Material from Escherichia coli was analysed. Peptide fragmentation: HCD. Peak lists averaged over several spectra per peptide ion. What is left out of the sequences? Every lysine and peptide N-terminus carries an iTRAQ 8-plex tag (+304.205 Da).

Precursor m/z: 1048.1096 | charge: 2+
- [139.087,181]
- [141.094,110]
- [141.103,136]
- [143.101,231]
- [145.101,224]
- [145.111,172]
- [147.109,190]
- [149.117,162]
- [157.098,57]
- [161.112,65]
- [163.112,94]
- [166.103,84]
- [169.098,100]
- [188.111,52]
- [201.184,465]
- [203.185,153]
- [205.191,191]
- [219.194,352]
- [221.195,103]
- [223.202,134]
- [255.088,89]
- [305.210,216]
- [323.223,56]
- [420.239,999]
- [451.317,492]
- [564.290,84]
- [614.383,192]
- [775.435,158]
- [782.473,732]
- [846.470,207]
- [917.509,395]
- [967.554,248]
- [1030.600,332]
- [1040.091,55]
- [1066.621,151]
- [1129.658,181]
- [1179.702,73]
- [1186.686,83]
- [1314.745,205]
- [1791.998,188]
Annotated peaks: 451.317 [y1 +K] | 614.383 [y2 +Y] | 782.473 [y4 +PA] | 967.554 [y6 +GQ] | 1066.621 [y7 +V] | 1179.702 [y8 +I] | 305.210 [whole tag]
Proposed peptides:
1. NGALNAAIVGQPAYK | probable
PTMs: only the fixed ones; Chemical formula: C80[13C]14H155N25[15N]2O26; Calculated monoisotopic mass: 2094.2047 Da; Intensity explained: 25%; Source protein: Bifunctional aldehyde-alcohol dehydrogenase AdhE (adhE, P0A9Q7); Position in protein: 289-303; Species: Escherichia coli; Residues the ladder does not order: N1-A7, G10-Q11, P12-A13